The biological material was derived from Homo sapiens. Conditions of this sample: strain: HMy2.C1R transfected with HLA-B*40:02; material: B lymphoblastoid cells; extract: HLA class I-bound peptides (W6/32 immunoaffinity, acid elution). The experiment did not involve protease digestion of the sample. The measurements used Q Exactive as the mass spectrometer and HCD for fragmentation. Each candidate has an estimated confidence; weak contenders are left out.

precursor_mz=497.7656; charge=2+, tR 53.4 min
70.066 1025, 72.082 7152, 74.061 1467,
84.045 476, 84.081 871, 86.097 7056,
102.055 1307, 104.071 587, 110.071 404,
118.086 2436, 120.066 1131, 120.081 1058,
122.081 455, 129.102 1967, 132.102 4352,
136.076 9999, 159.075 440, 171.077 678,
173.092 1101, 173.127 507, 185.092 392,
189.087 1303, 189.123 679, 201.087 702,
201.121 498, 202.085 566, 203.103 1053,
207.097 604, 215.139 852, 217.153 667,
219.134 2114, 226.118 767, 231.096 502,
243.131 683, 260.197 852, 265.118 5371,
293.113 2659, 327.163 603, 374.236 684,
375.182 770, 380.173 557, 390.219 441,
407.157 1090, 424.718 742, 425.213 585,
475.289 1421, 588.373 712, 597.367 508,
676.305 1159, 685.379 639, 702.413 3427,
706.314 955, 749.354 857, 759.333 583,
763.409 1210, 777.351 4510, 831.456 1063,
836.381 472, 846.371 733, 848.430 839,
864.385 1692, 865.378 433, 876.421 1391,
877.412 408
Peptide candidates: {"YENLTNKL": "98%"}
Molecular formula: C44H71N11O15
Calculated monoisotopic mass: 993.5131 Da
Precursor mass error: +3.6 ppm
Explained intensity: 47%
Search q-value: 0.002
Protein: Ninein (NIN, Q8N4C6)
Position in protein: 497-504
Protein's organism: Homo sapiens
Neutral mass: 993.517 Da
Fragment ions: 74.061 [imm T] | 84.045 [imm E-H2O] | 84.081 [imm K-NH3] | 86.097 [imm L/I] | 102.055 [imm E] | 132.102 [y1] | 136.076 [imm Y] | 215.139 [internal LT] | 260.197 [y2] | 265.118 [a2] | 293.113 [b2] | 374.236 [y3] | 407.157 [b3] | 475.289 [y4] | 588.373 [y5] | 702.413 [y6] | 831.456 [y7]